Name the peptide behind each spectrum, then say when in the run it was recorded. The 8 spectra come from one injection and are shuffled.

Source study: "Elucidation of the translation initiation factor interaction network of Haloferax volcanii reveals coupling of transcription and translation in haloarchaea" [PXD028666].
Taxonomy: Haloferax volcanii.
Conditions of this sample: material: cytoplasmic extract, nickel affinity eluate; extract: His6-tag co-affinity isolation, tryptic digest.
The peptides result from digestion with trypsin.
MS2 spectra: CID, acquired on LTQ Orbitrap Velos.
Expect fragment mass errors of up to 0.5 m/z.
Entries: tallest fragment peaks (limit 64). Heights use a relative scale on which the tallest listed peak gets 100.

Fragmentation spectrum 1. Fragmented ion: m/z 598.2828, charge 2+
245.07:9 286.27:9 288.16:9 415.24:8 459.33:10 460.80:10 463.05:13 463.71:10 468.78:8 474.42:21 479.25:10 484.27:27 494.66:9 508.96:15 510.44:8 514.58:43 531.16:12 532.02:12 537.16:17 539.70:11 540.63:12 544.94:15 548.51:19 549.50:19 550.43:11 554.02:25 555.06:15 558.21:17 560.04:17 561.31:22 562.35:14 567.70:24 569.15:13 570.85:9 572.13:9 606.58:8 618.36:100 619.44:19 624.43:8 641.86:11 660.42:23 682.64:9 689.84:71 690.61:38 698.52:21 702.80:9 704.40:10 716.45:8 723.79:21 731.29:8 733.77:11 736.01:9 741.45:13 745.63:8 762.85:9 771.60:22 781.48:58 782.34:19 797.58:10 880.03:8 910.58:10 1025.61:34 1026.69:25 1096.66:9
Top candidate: VADEYGSGEIR
Estimated confidence: near certain
Fragment assignments: [(288.16, "y_2"), (474.42, "y_4"), (561.31, "y_5"), (618.36, "y_6"), (781.48, "y_7"), (910.58, "y_8"), (1025.61, "y_9"), (1096.66, "y_10"), (286.27, "b_3"), (415.24, "b_4"), (704.40, "b_7-H2O"), (619.44, "y_6 isotope"), (782.34, "y_7 isotope"), (1026.69, "y_9 isotope")]
Eluted at 33.6 min

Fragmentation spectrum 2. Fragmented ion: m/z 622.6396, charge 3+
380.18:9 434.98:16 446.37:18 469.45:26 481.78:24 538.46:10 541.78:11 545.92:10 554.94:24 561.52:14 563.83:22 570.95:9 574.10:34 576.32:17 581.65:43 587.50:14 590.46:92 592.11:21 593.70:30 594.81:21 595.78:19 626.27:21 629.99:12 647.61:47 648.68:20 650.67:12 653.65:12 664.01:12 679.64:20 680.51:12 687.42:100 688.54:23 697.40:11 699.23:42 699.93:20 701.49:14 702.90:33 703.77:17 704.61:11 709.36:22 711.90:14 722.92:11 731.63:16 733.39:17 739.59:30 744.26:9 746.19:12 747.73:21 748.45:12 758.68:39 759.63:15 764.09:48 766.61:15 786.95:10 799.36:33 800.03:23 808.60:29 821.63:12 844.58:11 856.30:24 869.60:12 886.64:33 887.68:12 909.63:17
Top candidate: AHEEVLETAQAAFEAIH
Estimated confidence: near certain
Fragment assignments: [(469.45, "y_4"), (687.42, "y_6"), (758.68, "y_7"), (886.64, "y_8"), (808.60, "b_7"), (909.63, "b_8"), (554.94, "b_10++"), (590.46, "b_11++"), (626.27, "b_12++"), (764.09, "b_14++"), (799.36, "b_15++"), (856.30, "b_16++"), (581.65, "b_11-H2O++"), (688.54, "y_6 isotope"), (759.63, "y_7 isotope"), (887.68, "y_8 isotope")]
Eluted at 102.2 min

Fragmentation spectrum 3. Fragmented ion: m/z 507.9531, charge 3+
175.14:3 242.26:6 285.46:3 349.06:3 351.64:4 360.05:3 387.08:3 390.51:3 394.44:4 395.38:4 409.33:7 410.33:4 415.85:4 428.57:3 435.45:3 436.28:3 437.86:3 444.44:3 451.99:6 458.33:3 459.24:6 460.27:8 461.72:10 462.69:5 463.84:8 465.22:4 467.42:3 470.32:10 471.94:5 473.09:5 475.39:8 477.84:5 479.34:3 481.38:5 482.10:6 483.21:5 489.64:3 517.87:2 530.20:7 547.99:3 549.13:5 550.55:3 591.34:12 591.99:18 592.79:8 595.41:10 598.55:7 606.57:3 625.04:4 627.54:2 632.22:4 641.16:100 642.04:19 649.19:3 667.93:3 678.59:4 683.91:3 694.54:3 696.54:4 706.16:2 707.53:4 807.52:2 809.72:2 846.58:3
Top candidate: LKVSGDLMKDLFR
Estimated confidence: near certain
Fragment assignments: [(175.14, "y_1"), (461.72, "y_7++"), (591.34, "y_10++"), (641.16, "y_11++"), (470.32, "y_12+++"), (242.26, "b_2")]
Eluted at 96.6 min

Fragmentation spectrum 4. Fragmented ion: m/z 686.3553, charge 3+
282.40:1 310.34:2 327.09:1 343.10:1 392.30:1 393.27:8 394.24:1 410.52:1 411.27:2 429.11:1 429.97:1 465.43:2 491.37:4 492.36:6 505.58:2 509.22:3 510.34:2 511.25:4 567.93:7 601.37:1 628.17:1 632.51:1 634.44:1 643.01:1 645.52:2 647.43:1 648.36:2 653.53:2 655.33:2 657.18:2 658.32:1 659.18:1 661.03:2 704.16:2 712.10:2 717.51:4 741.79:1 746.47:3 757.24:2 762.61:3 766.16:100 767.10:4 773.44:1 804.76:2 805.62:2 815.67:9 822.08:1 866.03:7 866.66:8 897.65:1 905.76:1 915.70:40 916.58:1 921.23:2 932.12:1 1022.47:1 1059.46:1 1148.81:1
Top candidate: QVVTVPLGEGGEEKESGVSR
Estimated confidence: near certain
Fragment assignments: [(762.61, "y_7"), (567.93, "y_11++"), (661.03, "y_13++"), (717.51, "y_14++"), (766.16, "y_15++"), (815.67, "y_16++"), (866.03, "y_17++"), (915.70, "y_18++"), (648.36, "b_13++"), (509.22, "b_5-H2O")]
Eluted at 58.4 min

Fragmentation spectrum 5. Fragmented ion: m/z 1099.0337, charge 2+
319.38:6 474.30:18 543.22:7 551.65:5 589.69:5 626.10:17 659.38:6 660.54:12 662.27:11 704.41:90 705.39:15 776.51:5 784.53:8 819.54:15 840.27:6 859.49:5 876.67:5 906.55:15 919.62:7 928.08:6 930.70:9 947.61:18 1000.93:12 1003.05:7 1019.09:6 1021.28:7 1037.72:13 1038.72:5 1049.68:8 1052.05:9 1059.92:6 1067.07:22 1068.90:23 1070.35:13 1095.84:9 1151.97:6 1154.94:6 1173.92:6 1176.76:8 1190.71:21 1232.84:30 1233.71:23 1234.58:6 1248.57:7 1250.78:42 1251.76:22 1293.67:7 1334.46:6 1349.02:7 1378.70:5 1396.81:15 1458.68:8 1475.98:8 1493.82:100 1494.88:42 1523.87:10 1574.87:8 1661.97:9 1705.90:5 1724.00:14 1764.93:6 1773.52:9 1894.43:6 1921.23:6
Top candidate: IYKALNEDGRMSDTELGER
Estimated confidence: near certain
Fragment assignments: [(474.30, "y_4"), (704.41, "y_6"), (819.54, "y_7"), (906.55, "y_8"), (1037.72, "y_9"), (1250.78, "y_11"), (626.10, "y_11++"), (1921.23, "y_17"), (589.69, "b_5"), (947.61, "b_8"), (1378.70, "b_12"), (1493.82, "b_13"), (1724.00, "b_15"), (1176.76, "y_10-NH3"), (930.70, "b_8-NH3"), (1475.98, "b_13-H2O"), (1705.90, "b_15-H2O"), (919.62, "a_8"), (705.39, "y_6 isotope"), (1038.72, "y_9 isotope"), (1251.76, "y_11 isotope")]
Eluted at 49.8 min

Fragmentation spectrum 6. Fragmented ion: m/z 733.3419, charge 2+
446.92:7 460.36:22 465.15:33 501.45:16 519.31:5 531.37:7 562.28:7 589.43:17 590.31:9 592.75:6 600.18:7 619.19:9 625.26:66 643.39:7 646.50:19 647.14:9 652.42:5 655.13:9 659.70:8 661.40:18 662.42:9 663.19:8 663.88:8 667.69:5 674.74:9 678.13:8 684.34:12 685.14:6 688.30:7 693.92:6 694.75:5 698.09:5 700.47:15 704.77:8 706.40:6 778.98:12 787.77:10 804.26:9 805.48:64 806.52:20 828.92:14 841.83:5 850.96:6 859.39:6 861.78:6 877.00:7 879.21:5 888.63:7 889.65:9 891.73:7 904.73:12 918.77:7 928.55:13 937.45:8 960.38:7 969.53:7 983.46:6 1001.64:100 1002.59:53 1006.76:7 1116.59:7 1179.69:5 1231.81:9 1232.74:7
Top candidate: FSDDPVSEETLAR
Estimated confidence: near certain
Fragment assignments: [(460.36, "y_4"), (589.43, "y_5"), (805.48, "y_7"), (1001.64, "y_9"), (501.45, "y_9++"), (1116.59, "y_10"), (1231.81, "y_11"), (465.15, "b_4"), (562.28, "b_5"), (661.40, "b_6"), (700.47, "y_6-H2O"), (643.39, "b_6-H2O"), (859.39, "b_8-H2O"), (662.42, "b_6 isotope"), (806.52, "y_7 isotope"), (1002.59, "y_9 isotope"), (1232.74, "y_11 isotope")]
Eluted at 63.7 min

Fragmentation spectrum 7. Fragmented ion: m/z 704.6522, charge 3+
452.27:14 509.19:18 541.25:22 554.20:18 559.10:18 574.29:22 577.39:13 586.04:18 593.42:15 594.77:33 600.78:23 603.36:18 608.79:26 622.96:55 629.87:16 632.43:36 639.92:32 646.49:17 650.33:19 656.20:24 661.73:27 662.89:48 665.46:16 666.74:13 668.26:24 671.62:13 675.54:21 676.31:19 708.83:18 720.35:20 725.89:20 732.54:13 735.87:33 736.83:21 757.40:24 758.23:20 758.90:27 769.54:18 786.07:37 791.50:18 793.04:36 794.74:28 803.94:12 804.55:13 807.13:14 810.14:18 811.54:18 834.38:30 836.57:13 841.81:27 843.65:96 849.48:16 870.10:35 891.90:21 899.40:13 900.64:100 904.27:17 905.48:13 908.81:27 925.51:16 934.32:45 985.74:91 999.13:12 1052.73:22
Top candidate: AAGLNTASDYYATHWEDAR
Estimated confidence: near certain
Fragment assignments: [(656.20, "y_10++"), (757.40, "y_12++"), (793.04, "y_13++"), (843.65, "y_14++"), (900.64, "y_15++"), (650.33, "b_13++"), (934.32, "b_17++"), (985.74, "y_17++ or y_8")]
Eluted at 73.5 min

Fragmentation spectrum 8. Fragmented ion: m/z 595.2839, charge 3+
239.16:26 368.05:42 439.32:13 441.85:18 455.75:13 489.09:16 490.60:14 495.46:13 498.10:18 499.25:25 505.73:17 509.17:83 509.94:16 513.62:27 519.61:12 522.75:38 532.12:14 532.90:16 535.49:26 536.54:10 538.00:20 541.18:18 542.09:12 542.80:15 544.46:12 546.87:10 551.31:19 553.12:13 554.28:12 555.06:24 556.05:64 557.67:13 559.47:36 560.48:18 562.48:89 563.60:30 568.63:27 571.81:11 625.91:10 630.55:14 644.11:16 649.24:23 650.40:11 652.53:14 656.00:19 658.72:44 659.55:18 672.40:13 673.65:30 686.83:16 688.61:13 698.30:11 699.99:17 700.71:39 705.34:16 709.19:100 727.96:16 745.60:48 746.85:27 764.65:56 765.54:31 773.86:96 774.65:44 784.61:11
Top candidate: THEAGYENHSVAEIAR
Estimated confidence: near certain
Fragment assignments: [(559.47, "y_5"), (658.72, "y_6"), (745.60, "y_7"), (441.85, "y_8++"), (673.65, "y_12++"), (709.19, "y_13++"), (773.86, "y_14++"), (239.16, "b_2"), (439.32, "b_4"), (649.24, "b_12++"), (560.48, "y_5 isotope")]
Eluted at 31.9 min